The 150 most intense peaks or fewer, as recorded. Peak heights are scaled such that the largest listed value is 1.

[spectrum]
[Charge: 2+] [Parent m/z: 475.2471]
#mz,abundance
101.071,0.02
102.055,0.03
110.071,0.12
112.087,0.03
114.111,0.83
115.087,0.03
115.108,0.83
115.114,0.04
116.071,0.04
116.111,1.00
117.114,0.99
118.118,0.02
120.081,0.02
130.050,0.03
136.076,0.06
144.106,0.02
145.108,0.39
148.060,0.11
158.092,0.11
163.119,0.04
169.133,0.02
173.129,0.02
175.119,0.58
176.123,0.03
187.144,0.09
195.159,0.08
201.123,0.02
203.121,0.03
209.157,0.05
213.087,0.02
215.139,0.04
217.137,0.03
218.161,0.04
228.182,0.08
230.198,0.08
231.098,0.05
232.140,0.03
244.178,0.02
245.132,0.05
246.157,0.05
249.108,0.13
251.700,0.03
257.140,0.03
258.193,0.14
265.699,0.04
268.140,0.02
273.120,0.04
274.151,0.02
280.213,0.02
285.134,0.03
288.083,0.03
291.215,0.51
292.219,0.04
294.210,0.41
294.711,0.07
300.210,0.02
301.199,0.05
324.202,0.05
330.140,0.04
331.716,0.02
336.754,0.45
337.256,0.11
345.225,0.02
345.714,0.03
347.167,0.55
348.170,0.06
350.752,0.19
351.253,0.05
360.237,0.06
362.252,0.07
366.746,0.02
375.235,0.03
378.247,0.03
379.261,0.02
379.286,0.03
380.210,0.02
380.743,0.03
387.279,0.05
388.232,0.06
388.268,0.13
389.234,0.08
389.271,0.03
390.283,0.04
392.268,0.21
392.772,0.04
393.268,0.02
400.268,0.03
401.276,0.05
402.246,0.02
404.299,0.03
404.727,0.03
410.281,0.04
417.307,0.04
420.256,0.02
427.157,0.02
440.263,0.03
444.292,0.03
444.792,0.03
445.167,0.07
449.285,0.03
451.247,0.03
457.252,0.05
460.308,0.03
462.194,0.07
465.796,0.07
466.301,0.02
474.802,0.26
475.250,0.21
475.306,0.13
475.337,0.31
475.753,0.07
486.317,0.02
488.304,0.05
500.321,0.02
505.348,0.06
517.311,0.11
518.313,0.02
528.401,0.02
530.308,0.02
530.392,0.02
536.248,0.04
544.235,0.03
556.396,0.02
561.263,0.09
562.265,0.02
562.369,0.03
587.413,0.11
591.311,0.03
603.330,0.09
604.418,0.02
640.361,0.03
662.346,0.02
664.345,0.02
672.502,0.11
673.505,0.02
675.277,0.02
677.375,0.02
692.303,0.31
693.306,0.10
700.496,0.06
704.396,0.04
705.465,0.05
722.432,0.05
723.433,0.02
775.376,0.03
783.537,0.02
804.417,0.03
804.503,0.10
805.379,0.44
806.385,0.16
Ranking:
1. [+144.1021]-LMVDGDR (very high)
Mods: an iTRAQ 4-plex tag on the N-terminus; Chemical formula: C36[13C]3H68N11[15N]O13S; Theoretical neutral mass: 948.4821 Da; Mass error: -2.5 ppm; Intensity explained: 49%; Backbone bonds with an ion: 5 of 6; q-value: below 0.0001; From protein: Plastin-3 (Pls3, Q99K51); Protein positions: 60-66; Protein's organism: Mus musculus; Neutral mass: 948.480 Da; Order taken from the database: G5-D6
Peaks accounted for: 116.11: tag reporter, 117.11: tag reporter, 115.11: tag reporter, 114.11: tag reporter, 175.12: y1, 347.17: y3, 145.11: tag ion, 692.30: y6, 475.25: prec^2+, 258.19: b1, 158.09: y1-NH3, 693.31: y6 M+1, 603.33: b4, 561.26: y5, 389.23: b2, 230.20: a1, 475.75: prec^2+ M+1, 445.17: y4-NH3, 462.19: y4, 348.17: y3 M+1, 488.30: b3, 330.14: y3-NH3, 273.12: y2-NH3, 115.11: tag reporter, 112.09: R-NH3 immonium, 544.24: y5-NH3, 775.38: b6, 176.12: y1 M+1, 288.08: int. DGD, 460.31: a3, 118.12: tag reporter M+1, 675.28: y6-NH3, 562.27: y5 M+1

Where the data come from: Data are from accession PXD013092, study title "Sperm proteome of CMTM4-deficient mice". Source organism: Mus musculus. Sample conditions: material: sperm; itraq mix: Cmtm4 knockout and wild type. The proteins were cleaved with trypsin. Data were collected on Q Exactive.